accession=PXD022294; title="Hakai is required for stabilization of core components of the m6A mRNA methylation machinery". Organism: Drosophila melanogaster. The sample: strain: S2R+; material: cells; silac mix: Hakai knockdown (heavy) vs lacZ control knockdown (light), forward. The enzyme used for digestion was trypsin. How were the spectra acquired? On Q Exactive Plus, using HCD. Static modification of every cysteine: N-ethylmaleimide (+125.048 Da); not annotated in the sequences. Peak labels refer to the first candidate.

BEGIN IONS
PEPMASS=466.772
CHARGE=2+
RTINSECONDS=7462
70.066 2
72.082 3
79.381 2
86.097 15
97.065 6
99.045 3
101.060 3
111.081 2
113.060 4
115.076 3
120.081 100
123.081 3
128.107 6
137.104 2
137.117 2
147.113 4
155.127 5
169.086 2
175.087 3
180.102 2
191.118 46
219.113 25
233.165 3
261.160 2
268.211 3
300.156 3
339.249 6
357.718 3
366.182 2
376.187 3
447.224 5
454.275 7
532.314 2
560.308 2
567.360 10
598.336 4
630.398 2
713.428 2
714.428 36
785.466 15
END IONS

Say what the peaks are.
155.127 -> y1, 268.211 -> y2, 339.249 -> y3, 454.275 -> y4, 567.360 -> y5, 714.428 -> y6, 357.718 -> y6(2+), 785.466 -> y7, 219.113 -> b2, 366.182 -> b3, 137.117 -> y1-18, 191.118 -> a2, 233.165 -> int(FL-28), 261.160 -> int(FL), 300.156 -> int(LDA), 376.187 -> int(FLD), 447.224 -> int(AFLD), 86.097 -> immonium L/I, 120.081 -> immonium F

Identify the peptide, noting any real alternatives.
FAFLDALK(+8)
Reliability: 0.99